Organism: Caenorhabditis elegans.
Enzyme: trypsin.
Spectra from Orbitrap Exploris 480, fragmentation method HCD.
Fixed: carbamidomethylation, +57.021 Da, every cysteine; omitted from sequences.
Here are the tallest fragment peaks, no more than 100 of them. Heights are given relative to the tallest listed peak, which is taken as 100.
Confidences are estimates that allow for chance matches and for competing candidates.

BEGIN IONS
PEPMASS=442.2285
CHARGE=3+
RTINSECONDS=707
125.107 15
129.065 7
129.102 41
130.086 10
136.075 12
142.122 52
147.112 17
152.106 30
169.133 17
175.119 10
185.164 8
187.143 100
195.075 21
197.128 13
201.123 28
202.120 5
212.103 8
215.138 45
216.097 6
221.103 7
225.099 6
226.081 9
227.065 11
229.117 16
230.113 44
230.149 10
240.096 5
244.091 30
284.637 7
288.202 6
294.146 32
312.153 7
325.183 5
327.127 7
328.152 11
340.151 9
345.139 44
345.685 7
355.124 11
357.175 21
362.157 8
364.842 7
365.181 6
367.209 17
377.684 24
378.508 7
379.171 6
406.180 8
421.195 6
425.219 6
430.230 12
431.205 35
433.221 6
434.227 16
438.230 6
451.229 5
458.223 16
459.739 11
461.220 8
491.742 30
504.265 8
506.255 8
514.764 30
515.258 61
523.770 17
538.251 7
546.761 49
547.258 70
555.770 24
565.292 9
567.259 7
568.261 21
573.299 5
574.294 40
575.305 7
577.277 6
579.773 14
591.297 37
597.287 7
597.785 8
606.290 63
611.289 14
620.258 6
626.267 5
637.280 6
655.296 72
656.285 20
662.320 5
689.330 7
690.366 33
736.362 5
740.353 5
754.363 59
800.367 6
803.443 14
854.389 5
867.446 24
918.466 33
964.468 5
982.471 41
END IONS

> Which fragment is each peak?
129.102: y1-H2O
130.086: y1-NH3
147.112: y1
187.143: a2
197.128: b2-H2O
201.123: int DI-CO
202.120: int TQ-CO
212.103: int TQ-H2O
215.138: b2
216.097: int QD-CO
225.099: int SH
229.117: int DI
230.113: int TQ
230.149: y2-CH4SO
244.091: int QD
284.637: y4^2
294.146: y2
325.183: b3-H2O
327.127: int TQD-H2O
328.152: y5^2
345.139: int TQD
345.685: y6-CH4SO^2
357.175: int QDI
362.157: int SHH
367.209: y3-CH4SO
377.684: y6^2
425.219: y7-H2O^2
430.230: a4
431.205: y3
434.227: y7^2
458.223: b4
459.739: y8-CH4SO^2
461.220: int VSHH
491.742: y8^2
504.265: y4-CH4SO
523.770: y9-CH4SO^2
546.761: y9-H2O^2
547.258: y9-NH3^2
555.770: y9^2
568.261: y4
574.294: y10-CH4SO^2
591.297: y5-CH4SO
597.287: y10-H2O^2
597.785: y10-NH3^2
606.290: y10^2
637.280: y5-H2O
655.296: y5
690.366: y6-CH4SO
754.363: y6
803.443: y7-CH4SO
867.446: y7
964.468: y8-H2O
982.471: y8

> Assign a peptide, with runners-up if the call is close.
- LTQDIVSHHM(+15.99)K 0.99

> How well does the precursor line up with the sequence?
Error in ppm: +2.4 (calculated m/z 442.2274).

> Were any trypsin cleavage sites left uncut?
The peptide contains none.